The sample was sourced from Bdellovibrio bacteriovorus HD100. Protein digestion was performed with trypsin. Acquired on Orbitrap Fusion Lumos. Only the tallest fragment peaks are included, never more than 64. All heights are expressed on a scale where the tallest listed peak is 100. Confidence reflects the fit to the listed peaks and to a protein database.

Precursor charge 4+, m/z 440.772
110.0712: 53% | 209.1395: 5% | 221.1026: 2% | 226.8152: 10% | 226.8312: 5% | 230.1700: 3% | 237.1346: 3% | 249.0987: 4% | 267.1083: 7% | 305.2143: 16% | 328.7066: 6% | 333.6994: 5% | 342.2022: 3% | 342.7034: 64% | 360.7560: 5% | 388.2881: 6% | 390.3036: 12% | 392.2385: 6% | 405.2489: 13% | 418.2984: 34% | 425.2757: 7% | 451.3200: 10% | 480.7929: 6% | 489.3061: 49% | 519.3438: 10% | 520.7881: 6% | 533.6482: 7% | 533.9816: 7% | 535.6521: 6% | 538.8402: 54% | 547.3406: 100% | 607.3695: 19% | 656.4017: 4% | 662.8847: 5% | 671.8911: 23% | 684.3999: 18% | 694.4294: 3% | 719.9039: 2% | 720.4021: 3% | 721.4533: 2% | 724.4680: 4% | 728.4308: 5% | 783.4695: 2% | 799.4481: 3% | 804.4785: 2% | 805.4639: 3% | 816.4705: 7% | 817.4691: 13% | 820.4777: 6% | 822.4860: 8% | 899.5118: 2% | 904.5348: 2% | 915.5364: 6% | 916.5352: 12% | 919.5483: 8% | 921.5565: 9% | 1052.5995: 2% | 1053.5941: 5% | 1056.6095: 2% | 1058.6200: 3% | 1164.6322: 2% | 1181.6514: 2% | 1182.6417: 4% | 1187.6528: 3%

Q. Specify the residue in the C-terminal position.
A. Arginine, symbol R.

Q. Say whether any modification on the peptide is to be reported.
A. Yes, it has a TMTpro tag on the N-terminus and a TMTpro tag on K8.

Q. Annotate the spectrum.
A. y3 2+ (360.76); y4 2+ (425.28); y5 2+ (489.31); y6 2+ (538.84); y7 2+ (607.37); y7 3+ (405.25); y8 2+ (671.89); b1 (418.30); b2 (547.34); b3 (684.40); b3 2+ (342.70); b4 (783.47); b4 2+ (392.24); b6 2+ (520.79); y5-NH3 2+ (480.79); y8-H2O 2+ (662.88); b3-H2O 2+ (333.70); a1 (390.30); a2 (519.34); a3 (656.40); HV-CO internal (209.14); HV internal (237.13); EH-H2O internal (249.10); EH internal (267.11); imm(H) (110.07); cleaved tag (305.21)

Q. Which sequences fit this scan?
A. (tmtpro)-IEHVQELK(tmtpro)R
Chance of being right: 99%

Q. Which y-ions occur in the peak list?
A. y3, y4, y5, y6, y7 and y8.